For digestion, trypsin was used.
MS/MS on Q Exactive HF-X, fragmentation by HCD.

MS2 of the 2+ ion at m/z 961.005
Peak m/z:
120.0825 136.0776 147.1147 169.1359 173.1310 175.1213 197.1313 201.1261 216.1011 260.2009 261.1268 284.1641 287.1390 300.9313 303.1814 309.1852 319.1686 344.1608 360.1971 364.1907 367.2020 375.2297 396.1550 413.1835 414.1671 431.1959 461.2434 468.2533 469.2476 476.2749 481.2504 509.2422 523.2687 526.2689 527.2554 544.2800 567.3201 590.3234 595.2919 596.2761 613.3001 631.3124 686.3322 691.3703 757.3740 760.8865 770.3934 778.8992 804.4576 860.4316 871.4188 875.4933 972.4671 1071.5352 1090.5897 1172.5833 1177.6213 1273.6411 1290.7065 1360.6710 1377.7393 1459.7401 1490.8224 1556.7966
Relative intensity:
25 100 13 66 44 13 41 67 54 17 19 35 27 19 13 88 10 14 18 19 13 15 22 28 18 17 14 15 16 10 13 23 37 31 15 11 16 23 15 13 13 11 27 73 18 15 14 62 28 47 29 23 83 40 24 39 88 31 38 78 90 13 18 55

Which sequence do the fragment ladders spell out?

For precursor m/z 961.005 and charge 2+: neutral mass 1919.995 Da.

y ladder (C-terminus first), start = water + proton (19.018):
y1 147.1147: +128.0969 = K
y2 260.2009: +113.0862 = L/I
y3 375.2297: +115.0288 = D
y4 476.2749: +101.0452 = T
y5 590.3234: +114.0485 = N
y6 691.3703: +101.0469 = T
y7 804.4576: +113.0873 = L/I
y8 875.4933: +71.0357 = A
y10 1090.5897: +215.0964 = perhaps N + T, or Q + S (order unknown)
y11 1177.6213: +87.0316 = S
y12 1290.7065: +113.0852 = L/I
y13 1377.7393: +87.0328 = S
y14 1490.8224: +113.0831 = L/I
Beyond the last y ion, up to the whole peptide (MH+): 430.18 = unidentified residues

The b-ion series, read from the N-terminus, with a start of 1.007 (one proton):
b2 216.1011: +215.0938 = perhaps N + T, or Q + S (order unknown)
b3 287.1390: +71.0379 = A
b4 344.1608: +57.0218 = G
b5 431.1959: +87.0351 = S
b6 544.2800: +113.0841 = L/I
b7 631.3124: +87.0324 = S

The steps fix [gap 215.0938]AGSLSLS[gap 215.0964]ALTNTDLK, where a mass stands for residues that they leave open. Mass does not tell L from I, so L stands for either.

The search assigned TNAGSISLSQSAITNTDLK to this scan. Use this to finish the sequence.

TN weighs 215.091, for the gap of 215.0938.
QS weighs 215.091, for the gap of 215.0964.
The whole peptide comes to 1919.980 Da, against 1919.995 measured.

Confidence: fairly confident
Fragment annotation: 147.1147: y1 | 173.1310: int(SI-CO) | 201.1261: int(SI) | 216.1011: b2 | 260.2009: y2 | 287.1390: b3 | 344.1608: b4 | 375.2297: y3 | 413.1835: b5-H2O | 414.1671: b5-NH3 | 431.1959: b5 | 476.2749: y4 | 526.2689: b6-H2O | 527.2554: b6-NH3 | 544.2800: b6 | 590.3234: y5 | 613.3001: b7-H2O | 631.3124: b7 | 691.3703: y6 | 804.4576: y7 | 875.4933: y8 | 1090.5897: y10 | 1177.6213: y11 | 1290.7065: y12 | 1377.7393: y13 | 1490.8224: y14